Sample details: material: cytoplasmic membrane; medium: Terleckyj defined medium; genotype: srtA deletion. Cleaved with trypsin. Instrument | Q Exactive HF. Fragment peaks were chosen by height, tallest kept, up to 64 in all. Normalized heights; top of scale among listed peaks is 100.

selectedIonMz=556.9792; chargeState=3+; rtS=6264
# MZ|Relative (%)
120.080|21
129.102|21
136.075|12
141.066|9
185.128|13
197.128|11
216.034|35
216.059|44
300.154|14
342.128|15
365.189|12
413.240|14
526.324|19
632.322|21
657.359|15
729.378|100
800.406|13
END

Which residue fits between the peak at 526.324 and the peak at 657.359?
The separation is 131.035, consistent with methionine (M) at residue mass 131.040.

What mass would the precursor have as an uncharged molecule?
Mass (neutral) 1667.916 Da, computed as (m/z − 1.00728) × 3.

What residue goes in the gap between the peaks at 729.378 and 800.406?
The spacing of 71.028 matches alanine (A), whose residue mass is 71.037.

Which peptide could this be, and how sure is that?
LADIIMVLAPDEIQK (confident, 99%)

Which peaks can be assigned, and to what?
y1-H2O	129.102
b2	185.128
b3	300.154
internal PDE	342.128
y6 2+	365.189
b4	413.240
b5	526.324
y5	632.322
b6	657.359
y6	729.378
y7	800.406

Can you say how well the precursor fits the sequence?
Theoretical m/z 556.9795; mass error -0.6 ppm.

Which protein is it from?
Ketol-acid reductoisomerase (NADP(+)) (ilvC, Q8DW43), residues 73 to 87.

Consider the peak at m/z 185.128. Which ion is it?
m/z 185.128 is identified as b2, representing the first 2 residues (LA), charge 1+.

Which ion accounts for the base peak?
m/z 729.378: y6, the last 6 residues (PDEIQK), charge 1+.